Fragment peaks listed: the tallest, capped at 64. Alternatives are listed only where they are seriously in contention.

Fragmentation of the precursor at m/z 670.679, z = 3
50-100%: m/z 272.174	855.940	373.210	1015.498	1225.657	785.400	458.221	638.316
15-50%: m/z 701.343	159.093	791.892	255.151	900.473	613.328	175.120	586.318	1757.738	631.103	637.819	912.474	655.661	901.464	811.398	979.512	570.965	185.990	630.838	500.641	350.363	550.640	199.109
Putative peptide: WLKDNQPLDAKDVNPEK [almost certain, 99%]
Modified residues: none
Elemental formula: C89H140N24O29
Share of listed intensity explained: 59%
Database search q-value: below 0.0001
Order not fixed by the main ion series: D4-Q6, P7-L8, A10-K11, V13-N14, P15-K17
Fragment ions: 159.093 immonium W, 272.174 a2, 373.210 y3, 570.965 y15^3+, 586.318 y5, 613.328 y11^2+, 701.343 y6, 785.400 b6, 791.892 y14^2+, 855.940 y15^2+, 900.473 y8, 912.474 y16^2+, 1015.498 y9, 1225.657 y11

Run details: The sample was obtained from Mus musculus. Peptides were generated by digestion with trypsin. Acquisition: HCD on Orbitrap Exploris 480.